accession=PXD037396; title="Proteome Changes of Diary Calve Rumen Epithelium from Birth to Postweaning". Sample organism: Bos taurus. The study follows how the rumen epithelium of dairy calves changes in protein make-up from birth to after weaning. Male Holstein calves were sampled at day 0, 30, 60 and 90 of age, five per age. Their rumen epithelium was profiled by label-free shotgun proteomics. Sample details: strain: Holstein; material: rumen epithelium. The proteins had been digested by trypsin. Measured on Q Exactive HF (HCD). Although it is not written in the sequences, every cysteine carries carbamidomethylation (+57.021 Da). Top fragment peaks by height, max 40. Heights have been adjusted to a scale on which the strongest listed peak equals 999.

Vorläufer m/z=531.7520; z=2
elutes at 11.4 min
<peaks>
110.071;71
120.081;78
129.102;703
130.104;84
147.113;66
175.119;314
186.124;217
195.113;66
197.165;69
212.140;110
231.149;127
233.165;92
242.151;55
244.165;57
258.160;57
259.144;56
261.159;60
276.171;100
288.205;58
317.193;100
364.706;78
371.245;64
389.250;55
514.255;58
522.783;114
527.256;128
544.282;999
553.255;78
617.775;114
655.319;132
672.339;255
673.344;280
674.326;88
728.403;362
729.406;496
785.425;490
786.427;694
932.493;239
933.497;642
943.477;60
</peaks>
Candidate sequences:
1. MHAFSPASSK: uncertain, 60%
Assignments: 129.102: y1-H2O; 130.104: y1-H2O M+1; 120.081: immonium F; 110.071: immonium H; 147.113: y1